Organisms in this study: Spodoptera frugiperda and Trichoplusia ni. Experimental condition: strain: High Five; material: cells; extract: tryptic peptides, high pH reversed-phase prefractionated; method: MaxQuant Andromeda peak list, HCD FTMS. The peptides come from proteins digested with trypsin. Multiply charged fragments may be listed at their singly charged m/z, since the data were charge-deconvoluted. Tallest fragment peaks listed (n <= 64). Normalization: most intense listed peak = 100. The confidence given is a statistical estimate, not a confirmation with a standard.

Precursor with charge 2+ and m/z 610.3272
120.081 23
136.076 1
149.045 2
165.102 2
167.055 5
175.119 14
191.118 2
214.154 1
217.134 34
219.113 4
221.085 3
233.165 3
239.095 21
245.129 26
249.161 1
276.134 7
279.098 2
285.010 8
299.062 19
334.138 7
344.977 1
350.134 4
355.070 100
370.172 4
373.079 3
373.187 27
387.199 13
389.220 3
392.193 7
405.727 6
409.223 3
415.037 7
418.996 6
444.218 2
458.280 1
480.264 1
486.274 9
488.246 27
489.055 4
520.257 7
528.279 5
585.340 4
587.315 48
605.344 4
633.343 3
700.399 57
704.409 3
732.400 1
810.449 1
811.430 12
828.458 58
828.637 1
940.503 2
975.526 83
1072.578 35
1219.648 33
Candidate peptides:
1. FPFQLVTPDR, 0.99
Chemical formula: C58H86N14O15 | Monoisotopic mass: 1218.6397 Da | Error: +0.1 ppm | Share of listed intensity explained: 71% | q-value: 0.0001 | Precursor neutral mass: 1218.640 Da
Ion assignments: 975.526 = y8; 828.458 = y7; 700.399 = y6; 587.315 = y5; 1072.578 = y9; 217.134 = a2; 1219.648 = precursor; 373.187 = int(PFQ); 488.246 = y4; 245.129 = b2; 120.081 = Imm-F; 175.119 = y1; 387.199 = y3; 811.430 = y7-NH3; 486.274 = int(PFQL); 392.193 = b3; 276.134 = int(FQ); 520.257 = b4; 405.727 = y7-H2O^2; 528.279 = y9-NH3^2; 605.344 = a5; 370.172 = y3-NH3; 585.340 = int(PFQLV); 633.343 = b5; 389.220 = int(FQL); 810.449 = y7-H2O